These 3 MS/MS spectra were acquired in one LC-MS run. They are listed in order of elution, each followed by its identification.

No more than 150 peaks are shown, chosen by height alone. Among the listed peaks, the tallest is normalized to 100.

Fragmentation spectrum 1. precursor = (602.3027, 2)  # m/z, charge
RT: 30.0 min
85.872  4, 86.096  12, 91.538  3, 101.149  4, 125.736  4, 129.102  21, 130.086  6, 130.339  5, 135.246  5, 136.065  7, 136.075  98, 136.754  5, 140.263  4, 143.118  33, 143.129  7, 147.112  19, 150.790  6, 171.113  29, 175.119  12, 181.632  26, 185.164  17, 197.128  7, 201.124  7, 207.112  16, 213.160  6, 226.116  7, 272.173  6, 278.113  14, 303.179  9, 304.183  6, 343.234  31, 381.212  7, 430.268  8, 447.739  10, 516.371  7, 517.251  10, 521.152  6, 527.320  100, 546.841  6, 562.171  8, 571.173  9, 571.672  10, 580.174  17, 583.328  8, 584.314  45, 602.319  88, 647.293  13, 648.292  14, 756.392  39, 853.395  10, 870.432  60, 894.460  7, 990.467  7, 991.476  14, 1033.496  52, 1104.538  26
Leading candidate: VAYNNDPSPVK - 99%
Mods: none
Molecular formula: C53H82N14O18
Error: -1.9 ppm
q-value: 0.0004
Fragment annotation:
- y1-18, 129.102
- y1-17, 130.086
- Imm-Y, 136.075
- a2, 143.118
- y1, 147.112
- b2, 171.113
- int(PV), 197.128
- int(YN), 278.113
- y3, 343.234
- int(PSPV), 381.212
- y4, 430.268
- y9^2, 517.251
- y5, 527.320
- y7, 756.392
- y8-17, 853.395
- y8, 870.432
- y9, 1033.496
- y10, 1104.538

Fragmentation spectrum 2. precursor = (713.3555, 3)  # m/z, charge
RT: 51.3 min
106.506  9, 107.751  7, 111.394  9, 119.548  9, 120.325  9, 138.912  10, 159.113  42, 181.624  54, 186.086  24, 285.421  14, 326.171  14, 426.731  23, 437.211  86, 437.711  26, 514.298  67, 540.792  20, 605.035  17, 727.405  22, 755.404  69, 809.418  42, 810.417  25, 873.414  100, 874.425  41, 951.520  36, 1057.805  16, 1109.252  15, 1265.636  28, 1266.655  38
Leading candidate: SVSERPVPVEGQPM[Oxidation]DPELR - 90%
Mods: oxidation on M14
Molecular formula: C90H148N26O32S
Error: -1.3 ppm
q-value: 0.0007
Fragment annotation:
- a2, 159.113
- int(GQ), 186.086
- int(PVE), 326.171
- b8^2, 426.731
- y7^2, 437.211
- y7^2+i, 437.711
- y4, 514.298
- b10^2, 540.792
- a7, 727.405
- b7, 755.404
- y7-64, 809.418
- y7-64+i, 810.417
- y7, 873.414
- y7+i, 874.425
- b9, 951.520
- b12, 1265.636

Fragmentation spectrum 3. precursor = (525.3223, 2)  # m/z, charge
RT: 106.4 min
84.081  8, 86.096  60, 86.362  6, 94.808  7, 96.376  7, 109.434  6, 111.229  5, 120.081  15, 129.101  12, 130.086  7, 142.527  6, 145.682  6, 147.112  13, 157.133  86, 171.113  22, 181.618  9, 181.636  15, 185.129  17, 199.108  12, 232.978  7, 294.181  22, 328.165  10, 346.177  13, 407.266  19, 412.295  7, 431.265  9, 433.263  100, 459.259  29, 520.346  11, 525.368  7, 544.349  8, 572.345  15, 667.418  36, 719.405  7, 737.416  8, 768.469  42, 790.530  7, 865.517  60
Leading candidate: ALPTFILFK - 99%
Mods: none
Molecular formula: C54H84N10O11
Error: -2.0 ppm
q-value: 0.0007
Fragment annotation:
- Imm-K-17, 84.081
- Imm-L/I, 86.096
- Imm-F, 120.081
- y1-18, 129.101
- y1-17, 130.086
- y1, 147.112
- a2, 157.133
- int(PT-28), 171.113
- b2, 185.129
- int(PT), 199.108
- y2, 294.181
- int(PTF-18), 328.165
- int(PTF), 346.177
- y3, 407.266
- y7^2, 433.263
- int(LPTF), 459.259
- y4, 520.346
- int(PTFIL), 572.345
- y5, 667.418
- y6, 768.469
- y7, 865.517

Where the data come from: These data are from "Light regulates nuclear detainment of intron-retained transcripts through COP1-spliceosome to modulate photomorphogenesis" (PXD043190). The sample was sourced from Arabidopsis thaliana. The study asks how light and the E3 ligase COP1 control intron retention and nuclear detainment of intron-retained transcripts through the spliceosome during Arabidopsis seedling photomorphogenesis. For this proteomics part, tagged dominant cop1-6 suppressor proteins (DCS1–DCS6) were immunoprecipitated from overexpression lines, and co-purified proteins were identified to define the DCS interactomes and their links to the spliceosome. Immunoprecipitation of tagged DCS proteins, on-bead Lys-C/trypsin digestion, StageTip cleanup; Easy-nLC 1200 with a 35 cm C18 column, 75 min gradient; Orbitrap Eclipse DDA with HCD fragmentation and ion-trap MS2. The protease used was trypsin. Fragmentation | HCD.